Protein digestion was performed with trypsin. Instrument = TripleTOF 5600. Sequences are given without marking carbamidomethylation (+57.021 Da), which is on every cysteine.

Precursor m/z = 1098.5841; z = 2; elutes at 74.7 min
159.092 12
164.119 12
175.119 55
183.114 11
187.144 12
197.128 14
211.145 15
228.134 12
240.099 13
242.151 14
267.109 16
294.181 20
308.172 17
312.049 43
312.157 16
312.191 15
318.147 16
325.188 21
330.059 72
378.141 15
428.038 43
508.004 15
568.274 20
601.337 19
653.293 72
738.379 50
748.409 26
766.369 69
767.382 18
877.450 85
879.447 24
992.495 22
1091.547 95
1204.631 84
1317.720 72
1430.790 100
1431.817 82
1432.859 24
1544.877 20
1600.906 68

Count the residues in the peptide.
A total of 20 residues.

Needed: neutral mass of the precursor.
2195.154 Da = 2 × (m/z − 1.00728).

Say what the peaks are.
{"y(1) +R": 175.119, "y(7)": 748.409, "y(8) +E": 877.450, "y(9) +D": 992.495, "y(10) +V": 1091.547, "y(11) +I": 1204.631, "y(12) +L": 1317.720, "y(13) +L": 1430.790, "y(15) +GI": 1600.906, "b(6)": 653.293, "b(7) +I": 766.369, "b(8) +L": 879.447, "b(2)-H2O": 183.114, "b(3)-H2O": 312.157, "a(7)": 738.379, "internal-VQ": 228.134, "internal-EH": 267.109, "internal-HGI": 308.172}

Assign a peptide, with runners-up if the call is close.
{"VTEEHGILLIVDEVQAGFAR": "99%"}

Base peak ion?
Ion y(13) is the peak at m/z 1430.790: the last 13 residues (LLIVDEVQAGFAR), charge 1+.

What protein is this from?
Diaminobutyrate--2-oxoglutarate transaminase (DM078_07275, A0A2U0M4I2), residues 255 to 274 (shared; other genes: 8).

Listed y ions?
y1, y7, y8, y9, y10, y11, y12, y13 and y15.